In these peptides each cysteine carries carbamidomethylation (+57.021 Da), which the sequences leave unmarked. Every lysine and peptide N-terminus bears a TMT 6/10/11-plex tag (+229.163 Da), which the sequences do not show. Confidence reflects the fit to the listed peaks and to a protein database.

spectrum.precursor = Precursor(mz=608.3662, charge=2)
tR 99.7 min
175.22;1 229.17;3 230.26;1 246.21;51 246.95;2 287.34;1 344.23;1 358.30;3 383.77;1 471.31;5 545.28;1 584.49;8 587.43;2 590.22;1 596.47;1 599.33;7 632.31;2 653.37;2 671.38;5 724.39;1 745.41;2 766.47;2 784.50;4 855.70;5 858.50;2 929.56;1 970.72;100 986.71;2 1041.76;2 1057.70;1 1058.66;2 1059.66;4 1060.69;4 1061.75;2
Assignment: GALLSLADAR [99%]
Elemental formula: C50[13C]4H95N14[15N]O16
Theoretical neutral mass: 1214.7186 Da
Bonds covered: 8 of 9
From protein: Methionine synthase (PAPYR_5128, A0ABQ8UIL1)
Location: 921-930
Stretches of unproven order: G1-A2
Peak labels:
m/z 970.72: b8
m/z 246.21: y2
m/z 584.49: b4
m/z 599.33: p-H2O(2+)
m/z 471.31: b3
m/z 855.70: b7
m/z 671.38: b5
m/z 784.50: b6
m/z 229.17: y2-NH3
m/z 358.30: b2
m/z 1041.76: b9
m/z 858.50: y8
m/z 632.31: y6
m/z 745.41: y7
m/z 175.22: y1

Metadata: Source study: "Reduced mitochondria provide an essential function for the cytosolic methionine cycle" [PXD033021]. Species of origin: Paratrimastix pyriformis. Recorded for this sample: material: cells; tmt channels: differential centrifugation subcellular fractions (LOPIT). Protein digestion was performed with trypsin. The peptide ions were fragmented by CID; the mass spectrometer was Orbitrap Fusion. The fragment scans are low resolution (about ±0.5 m/z).